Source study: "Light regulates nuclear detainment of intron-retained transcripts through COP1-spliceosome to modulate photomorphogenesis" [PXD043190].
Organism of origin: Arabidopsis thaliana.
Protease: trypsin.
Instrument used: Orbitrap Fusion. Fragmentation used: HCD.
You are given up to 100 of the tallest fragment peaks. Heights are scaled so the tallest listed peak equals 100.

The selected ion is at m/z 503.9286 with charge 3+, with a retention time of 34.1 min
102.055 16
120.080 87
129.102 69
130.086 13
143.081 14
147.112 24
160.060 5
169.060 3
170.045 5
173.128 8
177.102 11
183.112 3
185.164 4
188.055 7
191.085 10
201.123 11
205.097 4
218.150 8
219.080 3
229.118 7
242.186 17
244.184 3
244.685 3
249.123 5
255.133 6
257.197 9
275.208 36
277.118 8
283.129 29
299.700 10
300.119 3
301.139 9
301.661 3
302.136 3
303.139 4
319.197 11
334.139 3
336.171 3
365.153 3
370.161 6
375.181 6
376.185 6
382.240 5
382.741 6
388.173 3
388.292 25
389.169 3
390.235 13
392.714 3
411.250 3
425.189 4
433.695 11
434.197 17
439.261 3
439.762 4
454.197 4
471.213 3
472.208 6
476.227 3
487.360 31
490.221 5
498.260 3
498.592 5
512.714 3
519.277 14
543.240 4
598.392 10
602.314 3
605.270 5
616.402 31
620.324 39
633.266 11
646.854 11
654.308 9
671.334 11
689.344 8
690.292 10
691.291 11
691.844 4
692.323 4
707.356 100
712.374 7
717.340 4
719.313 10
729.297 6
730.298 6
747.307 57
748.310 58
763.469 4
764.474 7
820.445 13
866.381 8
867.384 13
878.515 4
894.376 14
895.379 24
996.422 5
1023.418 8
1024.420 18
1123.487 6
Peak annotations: imm. E (102.06), imm. F (120.08), y1-H2O (129.10), y1-NH3 (130.09), y1 (147.11), a2 (191.09), b2 (219.08), y4²⁺ (244.18), y2-H2O (257.20), y2 (275.21), y5-H2O²⁺ (299.70), int(GFE) (334.14), b7-H2O²⁺ (365.15), b3 (375.18), int(FEV) (376.19), y6²⁺ (382.24), y3 (388.29), y8²⁺ (439.26), y8²⁺ isotope (439.76), y4 (487.36), y5-H2O (598.39), a5 (605.27), y5 (616.40), b5 (633.27), b6 (690.29), a7 (719.31), b7-H2O (729.30), b7 (747.31), y6 (763.47), a8 (866.38), b8 (894.38), b9 (1023.42)
Proposed peptide: SMREEGGFEVIKK
Confidence: firm
Elemental formula: C65H108N18O21S
Calculated monoisotopic mass: 1508.7657 Da
Precursor error: -1.2 ppm
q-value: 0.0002
Precursor neutral mass: 1508.764 Da
Residues whose order the peaks leave open: S1-M2